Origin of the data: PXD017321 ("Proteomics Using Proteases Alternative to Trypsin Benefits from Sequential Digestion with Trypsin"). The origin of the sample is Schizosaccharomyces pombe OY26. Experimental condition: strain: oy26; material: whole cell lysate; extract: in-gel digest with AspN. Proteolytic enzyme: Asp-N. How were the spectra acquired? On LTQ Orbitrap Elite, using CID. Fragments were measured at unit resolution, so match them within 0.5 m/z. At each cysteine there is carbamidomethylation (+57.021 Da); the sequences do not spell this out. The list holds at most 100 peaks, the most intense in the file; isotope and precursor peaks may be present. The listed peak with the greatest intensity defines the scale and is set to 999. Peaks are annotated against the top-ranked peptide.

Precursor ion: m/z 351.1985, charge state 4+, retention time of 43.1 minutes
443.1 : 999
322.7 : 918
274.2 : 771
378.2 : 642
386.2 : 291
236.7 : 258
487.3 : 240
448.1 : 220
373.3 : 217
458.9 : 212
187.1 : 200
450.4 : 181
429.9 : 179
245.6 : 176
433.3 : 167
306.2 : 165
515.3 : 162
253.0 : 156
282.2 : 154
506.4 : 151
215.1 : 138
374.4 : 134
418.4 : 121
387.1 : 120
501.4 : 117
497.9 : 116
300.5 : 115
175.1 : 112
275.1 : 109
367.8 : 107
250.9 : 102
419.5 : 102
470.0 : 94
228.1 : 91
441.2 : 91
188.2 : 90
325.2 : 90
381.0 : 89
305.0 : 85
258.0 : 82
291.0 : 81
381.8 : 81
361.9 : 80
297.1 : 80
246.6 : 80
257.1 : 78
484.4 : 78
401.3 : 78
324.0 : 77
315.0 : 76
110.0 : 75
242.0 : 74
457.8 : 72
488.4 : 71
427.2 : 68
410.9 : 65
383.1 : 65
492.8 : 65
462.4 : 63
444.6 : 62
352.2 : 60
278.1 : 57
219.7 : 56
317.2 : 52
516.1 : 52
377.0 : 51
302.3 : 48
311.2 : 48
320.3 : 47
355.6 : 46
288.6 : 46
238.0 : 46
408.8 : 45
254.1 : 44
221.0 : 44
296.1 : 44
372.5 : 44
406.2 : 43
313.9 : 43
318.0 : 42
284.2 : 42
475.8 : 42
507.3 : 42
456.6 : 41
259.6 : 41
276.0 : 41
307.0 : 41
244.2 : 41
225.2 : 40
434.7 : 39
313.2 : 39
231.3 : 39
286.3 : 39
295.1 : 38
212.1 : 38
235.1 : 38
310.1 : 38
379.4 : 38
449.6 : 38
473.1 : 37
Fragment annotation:
| m/z | ion |
|---|---|
| 175.1 | y1 +R |
| 274.2 | y2 +V |
| 373.3 | y3 +V |
| 386.2 | y6^2 +REL |
| 443.1 | y7^2 +L |
| 253.0 | b2 +DH |
| 458.9 | b7^2 |
| 515.3 | b8^2 +L |
Rank 1: DHQHLRELVVR - almost certain, 99%
Modified residues: none | Formula: C60H100N22O17 | Calculated mass: 1400.7637 Da | Backbone bonds with an ion: 7 of 10 | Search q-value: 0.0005 | Source protein: Pyruvyl transferase 1 (pvg1, Q9UT27) | Location: 167-177 | Protein's organism: Schizosaccharomyces pombe